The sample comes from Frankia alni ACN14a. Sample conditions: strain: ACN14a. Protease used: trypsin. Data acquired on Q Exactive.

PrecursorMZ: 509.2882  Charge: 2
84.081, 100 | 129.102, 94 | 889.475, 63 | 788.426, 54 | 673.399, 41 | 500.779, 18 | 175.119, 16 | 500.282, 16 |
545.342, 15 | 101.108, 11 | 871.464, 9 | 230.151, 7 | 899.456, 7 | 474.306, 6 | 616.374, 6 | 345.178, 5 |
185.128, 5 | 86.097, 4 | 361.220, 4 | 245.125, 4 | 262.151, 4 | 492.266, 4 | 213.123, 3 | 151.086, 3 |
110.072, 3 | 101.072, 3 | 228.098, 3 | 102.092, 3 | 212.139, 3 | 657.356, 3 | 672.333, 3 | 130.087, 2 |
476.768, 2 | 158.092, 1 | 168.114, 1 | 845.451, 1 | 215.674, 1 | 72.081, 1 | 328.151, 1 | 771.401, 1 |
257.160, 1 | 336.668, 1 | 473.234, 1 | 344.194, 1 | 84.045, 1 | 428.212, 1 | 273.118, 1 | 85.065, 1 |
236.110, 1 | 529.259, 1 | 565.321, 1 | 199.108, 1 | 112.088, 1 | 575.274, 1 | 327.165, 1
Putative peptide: KTDGAALVSR
ID confidence: 99%
Calculated monoisotopic mass: 1016.5615 Da; Precursor mass error: +0.4 ppm; Backbone bonds with an ion: 9 of 9; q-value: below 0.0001; Source protein: ABC-type Fe3+-siderophores transport system (FRAAL4168, Q0RI61); Protein positions: 124-133; Residues the ladder does not order: none
Identified fragments: immonium K-NH3 84.081, y9 889.475, y8 788.426, y7 673.399, prec-NH3++ 500.779, y1 175.119, prec-H2O++ 500.282, y5 545.342, a1 101.108, y9-H2O 871.464, b2 230.151, y4 474.306, y6 616.374, b3 345.178, internal AL 185.128, immonium L/I 86.097, y3 361.220, y2-NH3 245.125, y2 262.151, b2-NH3 213.123, b2-H2O 212.139, b7 657.356, y1-NH3 158.092, immonium V 72.081, b3-NH3 328.151, y8-NH3 771.401, b5 473.234, y3-NH3 344.194, immonium R-NH3 112.088, b3-H2O 327.165